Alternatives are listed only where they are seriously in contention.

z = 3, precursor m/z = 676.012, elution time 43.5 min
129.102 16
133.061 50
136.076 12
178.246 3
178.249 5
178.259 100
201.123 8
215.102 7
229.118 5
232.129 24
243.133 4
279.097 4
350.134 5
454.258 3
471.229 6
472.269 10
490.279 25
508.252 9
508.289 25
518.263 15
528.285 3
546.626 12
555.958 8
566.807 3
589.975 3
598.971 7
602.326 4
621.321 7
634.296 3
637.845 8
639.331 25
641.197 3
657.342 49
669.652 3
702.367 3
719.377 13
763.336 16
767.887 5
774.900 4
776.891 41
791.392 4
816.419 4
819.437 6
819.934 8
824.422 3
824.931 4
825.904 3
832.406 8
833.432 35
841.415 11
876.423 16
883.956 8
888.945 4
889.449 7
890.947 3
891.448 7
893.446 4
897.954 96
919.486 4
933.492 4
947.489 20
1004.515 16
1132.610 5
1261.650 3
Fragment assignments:
y1: 133.061
imm. Y: 136.076
DI-CO internal: 201.123
y2-NH3: 215.102
DI internal: 229.118
y2: 232.129
EL internal: 243.133
DY internal: 279.097
AYD internal: 350.134
b4: 471.229
b9++: 566.807
b10++: 602.326
b5: 634.296
b11++: 637.845
b12++: 719.377
b6: 763.336
b13-H2O++: 767.887
b13++: 776.891
b14-H2O++: 824.422
b14-H2O++ 13C: 824.931
b14++: 833.432
b7: 876.423
b15-H2O++: 888.945
b15-NH3++: 889.449
b15++: 897.954
b16++: 947.489
b8: 1004.515
b9: 1132.610
Proposed sequence: AQRDYELKKAAYDIEVN
Confidence: high
Modified residues: none
Formula: C89H140N24O30
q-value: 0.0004
Protein: Flotillin-1 (FLOT1, O75955)
Species: Homo sapiens
Measured neutral mass: 2025.014 Da

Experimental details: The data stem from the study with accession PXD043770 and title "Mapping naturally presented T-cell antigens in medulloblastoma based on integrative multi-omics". Organism: Homo sapiens. The peptides were not produced by a protease digestion step. Mass spectrometer Orbitrap Fusion Lumos, fragmentation HCD.